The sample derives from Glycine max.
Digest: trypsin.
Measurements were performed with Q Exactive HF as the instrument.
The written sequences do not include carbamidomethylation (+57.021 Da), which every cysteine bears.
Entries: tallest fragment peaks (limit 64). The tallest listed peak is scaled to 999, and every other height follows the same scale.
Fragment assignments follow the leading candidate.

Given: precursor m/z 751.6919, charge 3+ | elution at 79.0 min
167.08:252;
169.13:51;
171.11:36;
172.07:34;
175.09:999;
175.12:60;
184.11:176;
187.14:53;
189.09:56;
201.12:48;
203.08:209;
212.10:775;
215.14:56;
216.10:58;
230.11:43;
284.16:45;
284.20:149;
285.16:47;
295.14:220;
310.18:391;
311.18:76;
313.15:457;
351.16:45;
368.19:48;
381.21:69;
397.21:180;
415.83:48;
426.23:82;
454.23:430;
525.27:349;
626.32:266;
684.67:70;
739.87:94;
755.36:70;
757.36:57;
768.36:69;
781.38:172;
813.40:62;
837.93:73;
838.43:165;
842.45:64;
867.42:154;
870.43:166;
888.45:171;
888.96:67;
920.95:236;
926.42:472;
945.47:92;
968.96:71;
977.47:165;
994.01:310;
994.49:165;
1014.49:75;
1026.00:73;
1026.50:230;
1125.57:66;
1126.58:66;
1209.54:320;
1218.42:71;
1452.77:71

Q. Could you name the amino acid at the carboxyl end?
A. Lysine, i.e. K.

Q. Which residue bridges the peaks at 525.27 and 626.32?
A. gap=101.05; residue=threonine (T); residue mass=101.05

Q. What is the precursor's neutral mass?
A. A neutral mass of 2252.054 Da follows from (m/z − 1.00728) × 3.

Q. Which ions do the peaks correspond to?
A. 172.07 = int. GN, 175.09 = a2, 184.11 = int. PN-CO, 187.14 = int. TL-CO, 203.08 = b2, 212.10 = int. PN, 215.14 = int. TL, 216.10 = int. NT, 230.11 = int. TAG, 295.14 = int. PNT-H2O, 310.18 = y2, 313.15 = int. PNT, 397.21 = y3, 426.23 = int. PNTL, 454.23 = y4, 525.27 = y5, 626.32 = y6, 739.87 = y14(2+), 755.36 = y7, 813.40 = y15(2+), 870.43 = b8-H2O, 888.45 = b8, 926.42 = y9, 968.96 = y18-NH3(2+), 977.47 = y18(2+), 1026.00 = y19(2+), 1209.54 = y12

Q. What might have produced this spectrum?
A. AMPNTLM[Oxidation]LRPADGNETAGSYK
Confidence in the match: 0.99

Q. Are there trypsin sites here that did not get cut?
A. Count: 0.